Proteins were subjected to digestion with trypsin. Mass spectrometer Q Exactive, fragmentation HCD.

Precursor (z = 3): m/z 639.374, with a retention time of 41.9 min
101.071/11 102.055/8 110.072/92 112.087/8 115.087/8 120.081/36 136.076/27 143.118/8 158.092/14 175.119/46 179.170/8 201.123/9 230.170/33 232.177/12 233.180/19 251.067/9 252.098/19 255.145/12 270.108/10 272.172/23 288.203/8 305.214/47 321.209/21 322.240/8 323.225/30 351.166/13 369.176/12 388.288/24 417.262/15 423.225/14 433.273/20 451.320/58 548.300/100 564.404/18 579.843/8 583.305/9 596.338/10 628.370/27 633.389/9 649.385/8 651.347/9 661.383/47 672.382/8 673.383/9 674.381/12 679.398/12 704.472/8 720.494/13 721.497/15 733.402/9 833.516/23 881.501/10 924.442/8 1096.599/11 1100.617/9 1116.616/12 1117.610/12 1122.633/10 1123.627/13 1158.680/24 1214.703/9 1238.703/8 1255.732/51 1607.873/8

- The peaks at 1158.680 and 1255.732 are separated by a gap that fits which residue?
  The interval measures 97.052 and matches proline (P), residue mass 97.053.

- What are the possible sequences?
    (tmtpro)-QDLPPLDEK(tmtpro)PR (confidence 99%)

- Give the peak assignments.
  548.300,b2
1255.732,y8
305.214,cleaved tag
661.383,b3
175.119,y1
628.370,y8++
1158.680,y7
272.172,y2
833.516,y4
433.273,b1
417.262,y4++
158.092,y1-NH3
423.225,internal-DLPP
255.145,y2-NH3
101.071,Imm-Q
633.389,a3
102.055,Imm-E
1238.703,y8-NH3
704.472,y3
112.087,Imm-R-NH3
579.843,y7++

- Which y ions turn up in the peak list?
  y1, y2, y3, y4, y7 and y8.